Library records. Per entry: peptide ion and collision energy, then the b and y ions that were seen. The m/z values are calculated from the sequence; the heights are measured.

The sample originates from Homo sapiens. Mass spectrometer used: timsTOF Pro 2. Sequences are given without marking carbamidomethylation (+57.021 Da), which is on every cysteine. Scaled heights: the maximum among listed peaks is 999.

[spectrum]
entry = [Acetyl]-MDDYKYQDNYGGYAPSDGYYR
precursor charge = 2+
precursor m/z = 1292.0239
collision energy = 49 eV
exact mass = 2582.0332
m/z | intensidade | atribuição
:--- | :--- | :---
558.267 | 619 | y4
928.416 | 666 | y8
1091.479 | 999 | y9
1148.501 | 606 | y10
1205.522 | 380 | y11

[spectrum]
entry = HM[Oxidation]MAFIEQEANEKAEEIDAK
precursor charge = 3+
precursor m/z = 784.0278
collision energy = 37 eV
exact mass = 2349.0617
m/z | intensidade | atribuição
:--- | :--- | :---
244.093 | 465 | b4^2
285.102 | 362 | b2
374.169 | 530 | b6^2
446.261 | 330 | y4
487.179 | 209 | b4
502.720 | 414 | b8^2
567.241 | 302 | b9^2
573.786 | 372 | y10^2
602.760 | 390 | b10^2
634.248 | 283 | b5
704.346 | 270 | y6
737.855 | 335 | y13^2
747.332 | 339 | b6
775.383 | 999 | y7
876.374 | 302 | b7
903.478 | 446 | y8
932.452 | 335 | y16^2
967.971 | 353 | y17^2
1004.433 | 172 | b8
1032.521 | 465 | y9
1066.967 | 400 | b18^2
1102.485 | 293 | b19^2
1107.009 | 232 | y19^2
1133.475 | 181 | b9
1146.564 | 288 | y10
1204.513 | 242 | b10
1217.601 | 251 | y11

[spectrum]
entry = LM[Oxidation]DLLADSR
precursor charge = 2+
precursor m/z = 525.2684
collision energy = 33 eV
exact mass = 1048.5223
m/z | intensidade | atribuição
:--- | :--- | :---
262.151 | 251 | y2
376.154 | 152 | b3
377.178 | 230 | y3
448.215 | 344 | y4
489.238 | 171 | b4
561.299 | 593 | y5
602.322 | 114 | b5
674.383 | 676 | y6
788.386 | 102 | b7
789.410 | 999 | y7
936.445 | 169 | y8